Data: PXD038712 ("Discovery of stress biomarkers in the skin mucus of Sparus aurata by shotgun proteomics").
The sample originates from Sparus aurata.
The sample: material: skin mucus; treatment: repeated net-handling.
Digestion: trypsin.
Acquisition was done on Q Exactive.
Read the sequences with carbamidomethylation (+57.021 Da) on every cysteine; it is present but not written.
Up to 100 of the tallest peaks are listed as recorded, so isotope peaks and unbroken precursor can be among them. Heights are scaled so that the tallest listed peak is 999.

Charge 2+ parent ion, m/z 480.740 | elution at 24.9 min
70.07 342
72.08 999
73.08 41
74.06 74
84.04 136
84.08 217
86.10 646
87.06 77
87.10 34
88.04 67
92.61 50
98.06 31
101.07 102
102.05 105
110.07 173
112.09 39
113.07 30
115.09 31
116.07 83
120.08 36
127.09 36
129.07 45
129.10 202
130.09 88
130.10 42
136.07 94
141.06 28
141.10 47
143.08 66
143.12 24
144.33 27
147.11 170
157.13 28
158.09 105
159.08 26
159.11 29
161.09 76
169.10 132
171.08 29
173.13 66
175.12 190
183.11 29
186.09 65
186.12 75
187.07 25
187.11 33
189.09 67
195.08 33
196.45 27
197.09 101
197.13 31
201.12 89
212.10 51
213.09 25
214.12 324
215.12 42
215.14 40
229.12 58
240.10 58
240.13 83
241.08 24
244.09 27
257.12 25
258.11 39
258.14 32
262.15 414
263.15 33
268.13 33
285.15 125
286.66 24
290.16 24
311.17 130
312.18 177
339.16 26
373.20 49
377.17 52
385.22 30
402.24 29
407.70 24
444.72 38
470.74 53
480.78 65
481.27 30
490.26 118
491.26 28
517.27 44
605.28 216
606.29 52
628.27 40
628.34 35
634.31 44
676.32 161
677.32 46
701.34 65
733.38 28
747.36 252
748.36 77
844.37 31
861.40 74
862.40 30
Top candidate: VNAADIDSR
Confidence in the match: confident, 99%
Runners-up: nothing close
Modified residues: none; Chemical formula: C38H65N13O16; Share of listed intensity explained: 55%; Cleavages seen: 8 of 8; Observed mass: 959.465 Da; Residues the ladder does not order: none
Interpreted peaks: 175.12 y1 +R, 262.15 y2 +S, 377.17 y3 +D, 490.26 y4 +I, 605.28 y5 +D, 676.32 y6 +A, 747.36 y7 +A, 861.40 y8 +N, 214.12 b2 +VN, 285.15 b3 +A, 158.09 y1-NH3, 844.37 y8-NH3, 197.09 b2-NH3, 268.13 b3-NH3, 339.16 b4-NH3, 186.12 a2, 115.09 int. AA-CO, 143.08 int. AA, 159.08 int. AD-CO, 186.09 int. NA, 187.07 int. AD, 201.12 int. DI-CO, 229.12 int. DI, 257.12 int. NAA, 258.11 int. AAD, 72.08 Imm-V, 86.10 Imm-L/I, 87.06 Imm-N, 88.04 Imm-D, 112.09 Imm-R-NH3, 73.08 Imm-V 13C, 87.10 Imm-L/I 13C, 215.12 b2 13C, 263.15 y2 13C, 491.26 y4 13C, 606.29 y5 13C, 677.32 y6 13C, 748.36 y7 13C, 862.40 y8 13C